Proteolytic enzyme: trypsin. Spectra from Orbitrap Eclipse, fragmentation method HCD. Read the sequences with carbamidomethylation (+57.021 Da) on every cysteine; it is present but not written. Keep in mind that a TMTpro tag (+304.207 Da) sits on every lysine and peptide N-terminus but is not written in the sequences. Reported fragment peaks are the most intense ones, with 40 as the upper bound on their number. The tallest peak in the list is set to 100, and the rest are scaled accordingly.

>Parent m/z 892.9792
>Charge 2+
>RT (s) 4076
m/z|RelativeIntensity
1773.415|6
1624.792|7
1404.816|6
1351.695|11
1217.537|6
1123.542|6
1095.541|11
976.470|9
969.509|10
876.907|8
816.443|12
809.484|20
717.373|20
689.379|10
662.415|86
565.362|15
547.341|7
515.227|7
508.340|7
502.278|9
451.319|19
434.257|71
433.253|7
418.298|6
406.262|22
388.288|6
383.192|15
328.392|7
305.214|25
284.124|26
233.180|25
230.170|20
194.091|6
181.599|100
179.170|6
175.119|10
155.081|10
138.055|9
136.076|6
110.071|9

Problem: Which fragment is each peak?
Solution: 155.081 int(PG), 284.124 int(PGE), 305.214 cleaved tag, 383.192 int(PGEV), 406.262 a1, 434.257 b1, 451.319 y1, 508.340 y2, 565.362 y3, 662.415 y4, 689.379 a4, 717.373 b4, 809.484 y5, 816.443 b5, 969.509 y6, 976.470 b6, 1095.541 a7, 1123.542 b7, 1351.695 y10

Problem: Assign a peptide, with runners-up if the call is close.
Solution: EPGEVCFPGGK
P(correct): 99%
Could also be: none in contention

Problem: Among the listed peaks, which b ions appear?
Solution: b1, b4, b5, b6 and b7.

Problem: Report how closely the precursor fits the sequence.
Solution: We calculate m/z 892.9785, so the error is +0.8 ppm.

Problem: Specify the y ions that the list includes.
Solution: y1, y2, y3, y4, y5, y6 and y10.